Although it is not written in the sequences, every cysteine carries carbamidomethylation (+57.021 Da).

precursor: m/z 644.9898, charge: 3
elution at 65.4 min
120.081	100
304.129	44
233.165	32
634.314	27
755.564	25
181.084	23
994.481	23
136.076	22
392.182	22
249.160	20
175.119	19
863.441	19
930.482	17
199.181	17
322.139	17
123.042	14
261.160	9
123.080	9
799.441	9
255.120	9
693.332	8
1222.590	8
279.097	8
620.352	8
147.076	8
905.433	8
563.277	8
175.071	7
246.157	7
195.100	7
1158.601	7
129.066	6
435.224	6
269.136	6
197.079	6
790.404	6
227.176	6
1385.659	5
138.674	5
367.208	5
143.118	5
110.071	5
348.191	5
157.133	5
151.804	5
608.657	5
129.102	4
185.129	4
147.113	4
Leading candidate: SSFIIYDIMNELM[Oxidation]GKR (0.99)
Elemental formula: C85H137N21O26S2 | Matched intensity: 65% | Bonds covered: 9 of 15 | From protein: Small ribosomal subunit protein mS39 (PTCD3, Q96EY7) | Position in protein: 389-404 | Measured neutral mass: 1931.948 Da | Order taken from the database: D7-I8, N10-E11, L12-K15
Matched peaks: y1 (175.12), y5 (620.35), y7 (863.44), y8 (994.48), y10 (1222.59), y11 (1385.66), y11 2+ (693.33), b2 (175.07), b3 (322.14), b4 (435.22), y7-CH4SO (799.44), y8-CH4SO (930.48), y10-CH4SO (1158.60), b3-H2O (304.13), a2 (147.08), II-CO internal (199.18), II internal (227.18), FI-CO internal (233.17), FI internal (261.16), YD internal (279.10), SFI internal (348.19), IYD internal (392.18), imm. F (120.08), imm. Y (136.08)

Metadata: Experimental condition: material: SDS-PAGE gel band of immunoprecipitate; treatment: immunoprecipitation with monoclonal antibody; extract: antibody pull-down, in-gel digest. Enzymatic digestion was performed using trypsin. Fragmentation used: HCD.